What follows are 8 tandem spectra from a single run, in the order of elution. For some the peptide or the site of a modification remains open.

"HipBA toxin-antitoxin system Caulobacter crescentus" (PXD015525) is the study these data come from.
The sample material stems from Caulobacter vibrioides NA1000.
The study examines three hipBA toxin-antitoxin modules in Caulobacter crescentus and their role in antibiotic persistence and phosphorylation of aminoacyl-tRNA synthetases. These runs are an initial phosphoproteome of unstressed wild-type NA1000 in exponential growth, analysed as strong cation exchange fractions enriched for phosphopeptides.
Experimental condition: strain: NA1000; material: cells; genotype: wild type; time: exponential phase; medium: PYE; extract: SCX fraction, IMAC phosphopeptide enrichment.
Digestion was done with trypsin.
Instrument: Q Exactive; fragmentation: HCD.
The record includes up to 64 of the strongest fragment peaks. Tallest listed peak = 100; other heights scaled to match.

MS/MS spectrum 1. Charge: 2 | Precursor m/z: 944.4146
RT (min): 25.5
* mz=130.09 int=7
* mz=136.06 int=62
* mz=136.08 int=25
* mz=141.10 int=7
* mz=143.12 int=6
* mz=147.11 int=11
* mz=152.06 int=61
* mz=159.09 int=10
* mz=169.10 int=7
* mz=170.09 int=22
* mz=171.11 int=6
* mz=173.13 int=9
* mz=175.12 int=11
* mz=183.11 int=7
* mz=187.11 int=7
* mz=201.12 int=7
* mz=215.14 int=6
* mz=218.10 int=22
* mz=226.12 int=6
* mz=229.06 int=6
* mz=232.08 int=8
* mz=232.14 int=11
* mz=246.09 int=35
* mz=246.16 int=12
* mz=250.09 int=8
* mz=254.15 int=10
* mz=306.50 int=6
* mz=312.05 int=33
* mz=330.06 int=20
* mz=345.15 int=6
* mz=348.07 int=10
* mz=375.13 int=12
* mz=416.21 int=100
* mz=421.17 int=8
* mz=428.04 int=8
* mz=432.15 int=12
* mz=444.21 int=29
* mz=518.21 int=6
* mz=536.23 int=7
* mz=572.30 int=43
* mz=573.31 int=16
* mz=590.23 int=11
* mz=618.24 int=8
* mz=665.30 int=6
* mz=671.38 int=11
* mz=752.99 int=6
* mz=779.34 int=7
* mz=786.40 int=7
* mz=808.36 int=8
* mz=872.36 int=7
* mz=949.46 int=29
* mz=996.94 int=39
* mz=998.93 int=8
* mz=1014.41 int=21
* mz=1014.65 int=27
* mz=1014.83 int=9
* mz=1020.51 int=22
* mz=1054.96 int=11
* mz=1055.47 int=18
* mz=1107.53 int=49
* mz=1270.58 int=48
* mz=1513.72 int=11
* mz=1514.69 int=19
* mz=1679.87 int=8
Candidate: NMEGWYSAYDVK(+27.99)PGDK
Probability correct: 90%
Modified residues: formylation on K12 | From protein: Zinc metalloprotease (CCNA_03619, A0A0H3CCN8) | Order taken from the database: N1-M2, P13-D15
Fragment assignments:
y1-NH3 130.09
Imm-Y 136.08
y1 147.11
Imm-W 159.09
a2 218.10
b2-NH3 229.06
b2 246.09
internal K(+27.99)P 254.15
b3 375.13
y4 416.21
b4 432.15
y5 572.30
a5 590.23
b5 618.24
y6 671.38
y7 786.40
y8 949.46
y9 1020.51
y10 1107.53
y11 1270.58
y13 1513.72

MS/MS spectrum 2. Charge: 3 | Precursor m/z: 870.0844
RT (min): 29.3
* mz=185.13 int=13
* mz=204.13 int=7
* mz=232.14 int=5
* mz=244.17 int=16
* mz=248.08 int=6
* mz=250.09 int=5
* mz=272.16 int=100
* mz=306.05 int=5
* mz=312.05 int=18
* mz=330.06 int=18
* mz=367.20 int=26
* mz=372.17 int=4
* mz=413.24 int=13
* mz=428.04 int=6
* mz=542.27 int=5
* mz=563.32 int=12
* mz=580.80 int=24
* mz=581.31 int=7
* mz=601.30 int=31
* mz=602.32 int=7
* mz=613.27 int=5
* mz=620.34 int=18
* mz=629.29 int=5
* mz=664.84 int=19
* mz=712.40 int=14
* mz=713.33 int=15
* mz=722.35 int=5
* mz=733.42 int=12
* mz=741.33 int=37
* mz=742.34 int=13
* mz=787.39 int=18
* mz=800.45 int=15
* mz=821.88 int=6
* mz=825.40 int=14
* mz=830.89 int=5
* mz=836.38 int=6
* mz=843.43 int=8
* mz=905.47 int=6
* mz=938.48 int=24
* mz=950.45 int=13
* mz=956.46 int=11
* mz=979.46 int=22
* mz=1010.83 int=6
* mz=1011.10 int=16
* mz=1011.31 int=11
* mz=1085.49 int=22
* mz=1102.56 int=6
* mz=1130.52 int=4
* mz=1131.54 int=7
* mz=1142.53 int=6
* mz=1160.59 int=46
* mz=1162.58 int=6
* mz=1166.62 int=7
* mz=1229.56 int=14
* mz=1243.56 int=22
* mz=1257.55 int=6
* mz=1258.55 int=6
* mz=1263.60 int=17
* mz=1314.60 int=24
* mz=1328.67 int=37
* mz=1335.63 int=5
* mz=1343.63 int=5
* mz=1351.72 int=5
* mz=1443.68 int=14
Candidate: (+27.99)-RQGENQPYGQAWNIITESTYPK
Probability correct: 30%
Not ruled out: other, probability 70%
Fragment assignments:
y2 244.17
b5 613.27
b11(2+) 629.29
a6 713.33
b6 741.33
y7 825.40
y8 938.48
a11 1229.56
b11 1257.55
b11 iso1 1258.55

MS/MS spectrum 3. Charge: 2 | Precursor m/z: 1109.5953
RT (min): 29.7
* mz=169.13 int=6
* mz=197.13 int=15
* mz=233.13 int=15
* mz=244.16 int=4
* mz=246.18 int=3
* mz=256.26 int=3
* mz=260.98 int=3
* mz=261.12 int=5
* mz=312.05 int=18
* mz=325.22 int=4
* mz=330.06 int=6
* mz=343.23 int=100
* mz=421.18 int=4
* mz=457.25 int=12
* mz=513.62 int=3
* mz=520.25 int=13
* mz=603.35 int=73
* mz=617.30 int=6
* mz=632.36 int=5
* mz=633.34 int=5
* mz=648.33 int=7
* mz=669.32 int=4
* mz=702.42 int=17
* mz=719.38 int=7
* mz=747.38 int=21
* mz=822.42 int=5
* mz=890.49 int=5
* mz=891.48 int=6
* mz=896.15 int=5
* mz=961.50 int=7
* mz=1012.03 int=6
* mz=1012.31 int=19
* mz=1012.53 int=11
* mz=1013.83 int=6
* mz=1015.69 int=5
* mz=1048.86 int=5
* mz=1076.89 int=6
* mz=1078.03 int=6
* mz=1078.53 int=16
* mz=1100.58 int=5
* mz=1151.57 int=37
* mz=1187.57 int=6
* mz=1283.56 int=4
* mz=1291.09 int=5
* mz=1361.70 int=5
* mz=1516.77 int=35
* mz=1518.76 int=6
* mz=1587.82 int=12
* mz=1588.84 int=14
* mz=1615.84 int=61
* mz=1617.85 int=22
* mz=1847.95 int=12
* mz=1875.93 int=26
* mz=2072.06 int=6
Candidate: (+27.99)-SLSATFVRAPELSEVPYPVK
Probability correct: 30%
Not ruled out: other, probability 70%
Fragment assignments:
internal VP-CO 169.13
internal VP 197.13
internal PY-CO 233.13
y2 246.18
internal PY 261.12
y3-H2O 325.22
y3 343.23
internal VPYP 457.25
y5 603.35
b6-H2O 617.30
y6 702.42
b8 890.49
b9 961.50
precursor-H2O(2+) 1100.58
b14 1516.77
b15 1615.84
a17 1847.95
b17 1875.93
b19 2072.06

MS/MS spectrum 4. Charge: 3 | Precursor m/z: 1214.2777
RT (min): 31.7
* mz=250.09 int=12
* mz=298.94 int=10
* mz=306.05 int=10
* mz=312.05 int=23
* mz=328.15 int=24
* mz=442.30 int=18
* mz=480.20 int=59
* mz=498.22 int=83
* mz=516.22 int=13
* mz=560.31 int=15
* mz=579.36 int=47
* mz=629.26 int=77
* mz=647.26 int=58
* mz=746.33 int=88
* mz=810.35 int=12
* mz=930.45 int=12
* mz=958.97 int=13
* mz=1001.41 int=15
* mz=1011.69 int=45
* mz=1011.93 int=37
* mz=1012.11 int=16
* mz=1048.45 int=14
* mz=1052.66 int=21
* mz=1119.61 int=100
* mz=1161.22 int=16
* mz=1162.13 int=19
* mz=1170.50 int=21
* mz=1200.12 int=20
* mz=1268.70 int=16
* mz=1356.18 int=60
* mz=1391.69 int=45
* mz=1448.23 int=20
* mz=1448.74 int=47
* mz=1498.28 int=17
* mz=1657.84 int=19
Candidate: (+27.99)-DALSTMVLAGESDTGADRIYSLQVPAGSLDHPVVK
Probability correct: 35%
Not ruled out: other, probability 65%
Fragment assignments:
b3 328.15
y4 442.30
b5-H2O 498.22
b5 516.22
y11(2+) 560.31
y5 579.36
b6-H2O 629.26
b6 647.26
b7 746.33
b9 930.45
y11 1119.61
y22(2+) 1162.13
y26(2+) 1356.18
y27(2+) 1391.69
y28(2+) 1448.23
y28(2+) iso1 1448.74

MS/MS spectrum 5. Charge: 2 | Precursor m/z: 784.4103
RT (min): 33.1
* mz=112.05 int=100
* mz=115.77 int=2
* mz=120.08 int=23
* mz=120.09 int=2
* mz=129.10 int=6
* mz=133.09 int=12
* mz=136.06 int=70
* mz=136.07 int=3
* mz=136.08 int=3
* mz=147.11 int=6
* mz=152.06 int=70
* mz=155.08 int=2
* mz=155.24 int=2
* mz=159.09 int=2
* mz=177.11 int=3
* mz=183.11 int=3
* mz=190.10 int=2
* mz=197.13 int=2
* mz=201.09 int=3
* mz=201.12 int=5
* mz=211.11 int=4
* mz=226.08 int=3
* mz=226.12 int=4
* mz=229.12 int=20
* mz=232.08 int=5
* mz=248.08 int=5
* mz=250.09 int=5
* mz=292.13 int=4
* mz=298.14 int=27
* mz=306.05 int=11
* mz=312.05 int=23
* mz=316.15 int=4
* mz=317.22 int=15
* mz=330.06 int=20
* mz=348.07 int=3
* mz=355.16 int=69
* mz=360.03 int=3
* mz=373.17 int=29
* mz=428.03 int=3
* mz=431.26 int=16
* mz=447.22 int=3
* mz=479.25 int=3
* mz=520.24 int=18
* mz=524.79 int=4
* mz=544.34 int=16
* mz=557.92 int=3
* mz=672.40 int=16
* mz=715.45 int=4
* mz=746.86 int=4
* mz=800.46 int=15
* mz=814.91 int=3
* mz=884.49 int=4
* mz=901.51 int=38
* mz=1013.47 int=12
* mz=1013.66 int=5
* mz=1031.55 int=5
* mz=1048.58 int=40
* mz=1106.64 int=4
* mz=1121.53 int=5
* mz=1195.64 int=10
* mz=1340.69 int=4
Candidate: (+27.99)-TVSGFFTQQLNGLK
Probability correct: 90%
Modified residues: formylation on the N-terminus | From protein: Acetylornithine aminotransferase 2 (argD2, Q9A652) | Order taken from the database: T1-V2, G12-L13
Fragment assignments:
Imm-F 120.08
y1-H2O 129.10
y1 147.11
a2 201.12
b2-H2O 211.11
b2 229.12
internal SGF 292.13
b3-H2O 298.14
b3 316.15
y3 317.22
b4-H2O 355.16
b4 373.17
y4 431.26
b5 520.24
y9(2+) 524.79
y5 544.34
y6 672.40
y7 800.46
y8-NH3 884.49
y8 901.51
y9-NH3 1031.55
y9 1048.58
y10 1195.64

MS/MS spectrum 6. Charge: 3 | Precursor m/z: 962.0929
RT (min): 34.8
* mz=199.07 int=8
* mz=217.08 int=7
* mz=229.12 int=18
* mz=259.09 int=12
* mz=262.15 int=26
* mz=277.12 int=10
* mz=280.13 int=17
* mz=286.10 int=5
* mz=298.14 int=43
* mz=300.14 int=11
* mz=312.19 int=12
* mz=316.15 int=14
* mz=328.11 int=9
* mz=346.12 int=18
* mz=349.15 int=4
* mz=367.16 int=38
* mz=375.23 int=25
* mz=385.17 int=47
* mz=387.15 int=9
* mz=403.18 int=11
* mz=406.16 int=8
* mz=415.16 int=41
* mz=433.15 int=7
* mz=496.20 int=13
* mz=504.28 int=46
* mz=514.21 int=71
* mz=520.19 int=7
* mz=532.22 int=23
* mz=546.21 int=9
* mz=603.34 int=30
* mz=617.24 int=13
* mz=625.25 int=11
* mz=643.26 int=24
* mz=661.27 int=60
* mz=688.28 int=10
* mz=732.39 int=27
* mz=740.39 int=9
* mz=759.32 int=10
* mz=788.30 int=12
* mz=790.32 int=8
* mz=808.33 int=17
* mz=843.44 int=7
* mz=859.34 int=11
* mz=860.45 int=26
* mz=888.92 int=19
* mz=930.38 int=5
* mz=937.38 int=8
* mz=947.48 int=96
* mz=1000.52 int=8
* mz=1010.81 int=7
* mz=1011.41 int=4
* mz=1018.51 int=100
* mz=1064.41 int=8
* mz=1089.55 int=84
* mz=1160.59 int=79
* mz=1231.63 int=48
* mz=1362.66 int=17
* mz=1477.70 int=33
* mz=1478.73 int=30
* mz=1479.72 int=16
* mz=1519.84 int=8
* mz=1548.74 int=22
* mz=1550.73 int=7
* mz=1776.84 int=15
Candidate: (+27.99)-ISSSEEFEGNPMADMAAAASQEVELSR
Probability correct: 90%
Modified residues: formylation on the N-terminus | From protein: TonB accessory protein exbB (exbB, A0A0H3CAE9) | Order taken from the database: I1-S2, G9-N10, P11-M12, S26-R27
Fragment assignments:
internal SE-H2O 199.07
internal SE 217.08
b2 229.12
internal EE 259.09
y2 262.15
internal EF 277.12
b3-H2O 298.14
internal PMA 300.14
b3 316.15
internal SEE-H2O 328.11
internal SEE 346.12
y3 375.23
b4-H2O 385.17
b4 403.18
internal EEF 406.16
internal PMAD 415.16
internal SSEE 433.15
y4 504.28
b5-H2O 514.21
b5 532.22
internal PMADM 546.21
y5 603.34
internal PMADMA 617.24
b6-H2O 643.26
b6 661.27
y6 732.39
b7-H2O 790.32
b7 808.33
y7 860.45
y17(2+) 888.92
b8 937.38
y8 947.48
y9-H2O 1000.52
y9 1018.51
y10 1089.55
y11 1160.59
y12 1231.63
y13 1362.66
y14 1477.70
y15 1548.74
y17 1776.84

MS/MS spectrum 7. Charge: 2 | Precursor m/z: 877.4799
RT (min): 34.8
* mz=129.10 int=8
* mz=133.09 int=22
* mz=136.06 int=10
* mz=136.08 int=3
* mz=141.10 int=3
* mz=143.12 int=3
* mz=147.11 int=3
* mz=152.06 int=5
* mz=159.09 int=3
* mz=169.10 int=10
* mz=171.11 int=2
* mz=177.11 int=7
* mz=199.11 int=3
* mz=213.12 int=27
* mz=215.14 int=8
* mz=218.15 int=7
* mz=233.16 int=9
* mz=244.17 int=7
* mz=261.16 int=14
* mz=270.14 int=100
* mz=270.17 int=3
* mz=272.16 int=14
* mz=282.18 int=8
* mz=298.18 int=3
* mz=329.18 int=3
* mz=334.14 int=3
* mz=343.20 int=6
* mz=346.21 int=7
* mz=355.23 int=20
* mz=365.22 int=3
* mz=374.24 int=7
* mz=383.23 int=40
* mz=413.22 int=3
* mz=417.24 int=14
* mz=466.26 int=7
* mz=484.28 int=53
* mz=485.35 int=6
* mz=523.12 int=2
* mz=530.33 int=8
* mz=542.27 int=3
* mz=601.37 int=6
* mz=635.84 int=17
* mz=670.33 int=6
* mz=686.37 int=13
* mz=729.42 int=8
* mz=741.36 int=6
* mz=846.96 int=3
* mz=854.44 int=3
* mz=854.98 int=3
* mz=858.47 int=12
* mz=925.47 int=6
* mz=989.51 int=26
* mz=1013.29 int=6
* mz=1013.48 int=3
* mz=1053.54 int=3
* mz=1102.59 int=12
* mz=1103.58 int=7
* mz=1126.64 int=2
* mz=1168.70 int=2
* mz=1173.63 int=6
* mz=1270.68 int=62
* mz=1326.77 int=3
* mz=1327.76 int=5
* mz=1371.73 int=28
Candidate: (+27.99)-IAGITPAIMEQALAQAK
Probability correct: 90%
Modified residues: formylation on the N-terminus | From protein: Polyribonucleotide nucleotidyltransferase (pnp, B8GWZ0) | Order taken from the database: I1-A2
Fragment assignments:
y1-H2O 129.10
internal PA-CO 141.10
internal GI-CO 143.12
y1 147.11
internal PA 169.10
internal GI 171.11
internal TP 199.11
b2 213.12
internal IT 215.14
y2 218.15
b3 270.14
internal GIT 272.16
internal PAI 282.18
y3-NH3 329.18
internal AGIT 343.20
y3 346.21
a4 355.23
b4-H2O 365.22
b4 383.23
internal PAIM 413.22
y4 417.24
b5-H2O 466.26
b5 484.28
y5 530.33
internal PAIME 542.27
y6 601.37
y12(2+) 635.84
internal PAIMEQ 670.33
y13(2+) 686.37
y7 729.42
y8 858.47
y9 989.51
y10 1102.59
y11 1173.63
y12 1270.68
y13 1371.73

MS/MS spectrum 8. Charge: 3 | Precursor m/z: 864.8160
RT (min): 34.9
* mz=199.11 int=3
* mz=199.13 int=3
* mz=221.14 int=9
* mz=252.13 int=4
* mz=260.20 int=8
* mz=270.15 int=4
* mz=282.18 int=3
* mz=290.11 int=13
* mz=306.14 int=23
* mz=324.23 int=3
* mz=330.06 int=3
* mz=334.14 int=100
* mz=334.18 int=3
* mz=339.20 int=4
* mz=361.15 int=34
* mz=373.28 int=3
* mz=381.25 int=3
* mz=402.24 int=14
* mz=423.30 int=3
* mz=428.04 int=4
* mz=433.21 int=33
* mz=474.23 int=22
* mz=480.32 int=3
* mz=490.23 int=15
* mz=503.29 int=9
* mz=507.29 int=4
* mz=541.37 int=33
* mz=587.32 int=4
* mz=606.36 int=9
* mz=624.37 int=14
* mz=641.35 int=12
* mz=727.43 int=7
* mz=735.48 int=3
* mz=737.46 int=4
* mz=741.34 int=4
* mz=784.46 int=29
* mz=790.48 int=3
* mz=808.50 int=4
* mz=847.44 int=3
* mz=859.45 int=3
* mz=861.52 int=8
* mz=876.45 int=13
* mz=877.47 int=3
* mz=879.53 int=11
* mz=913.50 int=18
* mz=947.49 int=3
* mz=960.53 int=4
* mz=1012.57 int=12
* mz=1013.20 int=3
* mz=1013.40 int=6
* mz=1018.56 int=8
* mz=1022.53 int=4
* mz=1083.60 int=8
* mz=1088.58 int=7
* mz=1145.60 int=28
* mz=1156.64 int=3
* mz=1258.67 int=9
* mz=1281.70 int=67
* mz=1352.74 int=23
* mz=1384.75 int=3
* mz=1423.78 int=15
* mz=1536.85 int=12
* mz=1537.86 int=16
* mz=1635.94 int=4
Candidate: (+27.99)-SAFVGSGPLLVLAAPTAVEGGEPAILK
Probability correct: 90%
Modified residues: formylation on the N-terminus | From protein: Peptidase, M16 family (CCNA_02721, A0A0H3CCX1) | Order taken from the database: S1-F3, S6-L10, P15-T16, G21-E22, P23-A24, L26-K27
Fragment assignments:
internal PT 199.11
internal APT-H2O 252.13
y2 260.20
internal APT 270.15
internal PAI 282.18
a3 306.14
internal PLL 324.23
b3 334.14
y3 373.28
internal GPLL 381.25
internal PLLV 423.30
b4 433.21
b5 490.23
y5 541.37
y13(2+) 641.35
y7 727.43
y8 784.46
y9 913.50
y10 1012.57
y11 1083.60
y13 1281.70
y14 1352.74
y15 1423.78
y16 1536.85
y16 iso1 1537.86
y17 1635.94